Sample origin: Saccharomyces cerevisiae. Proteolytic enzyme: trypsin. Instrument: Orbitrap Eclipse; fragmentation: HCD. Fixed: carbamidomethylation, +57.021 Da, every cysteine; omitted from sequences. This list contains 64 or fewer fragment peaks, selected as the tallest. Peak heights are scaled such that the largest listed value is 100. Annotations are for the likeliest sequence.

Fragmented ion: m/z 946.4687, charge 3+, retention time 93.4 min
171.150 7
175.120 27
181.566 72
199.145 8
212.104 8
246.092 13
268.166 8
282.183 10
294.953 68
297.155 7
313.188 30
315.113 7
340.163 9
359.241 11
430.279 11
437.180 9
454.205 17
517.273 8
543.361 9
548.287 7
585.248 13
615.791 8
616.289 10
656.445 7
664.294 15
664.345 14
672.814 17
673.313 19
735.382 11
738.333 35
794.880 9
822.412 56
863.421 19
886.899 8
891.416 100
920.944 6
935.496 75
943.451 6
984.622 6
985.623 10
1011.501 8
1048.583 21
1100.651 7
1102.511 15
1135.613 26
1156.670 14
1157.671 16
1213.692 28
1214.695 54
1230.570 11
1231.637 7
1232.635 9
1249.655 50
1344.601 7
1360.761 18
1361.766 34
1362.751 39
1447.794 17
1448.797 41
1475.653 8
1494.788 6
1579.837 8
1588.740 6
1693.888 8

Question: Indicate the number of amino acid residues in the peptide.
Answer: It has 24 residues.

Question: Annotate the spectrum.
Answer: 175.120 = y1, 517.273 = y4, 664.345 = y5, 735.382 = y6, 822.412 = y7, 935.496 = y8, 1048.583 = y9, 1135.613 = y10, 1249.655 = y11, 1362.751 = y12, 664.294 = b5, 891.416 = b7, 1102.511 = b9, 1230.570 = b10, 615.791 = b10^2, 1344.601 = b11, 672.814 = b11^2, 1475.653 = b12, 738.333 = b12^2, 1588.740 = b13, 794.880 = b13^2, 1231.637 = y11-18, 1232.635 = y11-17, 886.899 = b15-17^2, 943.451 = b16-17^2, 863.421 = a7, 212.104 = int(PN), 246.092 = int(NM), 268.166 = int(K(ac)P), 340.163 = int(PNQ), 454.205 = int(PNQN), 585.248 = int(PNQNM), 616.289 = b10^2 isotope, 673.313 = b11^2 isotope

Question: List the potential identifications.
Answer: RPSYCGK(ac)PNQNMLNSIISAFNLDR, 0.99

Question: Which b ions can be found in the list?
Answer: b5, b7, b9, b10, b11, b12 and b13.

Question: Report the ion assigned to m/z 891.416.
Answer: m/z 891.416 is identified as b7, representing the first 7 residues (RPSYCGK), charge 1+.

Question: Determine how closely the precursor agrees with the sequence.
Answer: Theoretical m/z 946.4656; mass error +3.3 ppm.

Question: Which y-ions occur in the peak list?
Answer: y1, y4, y5, y6, y7, y8, y9, y10, y11 and y12.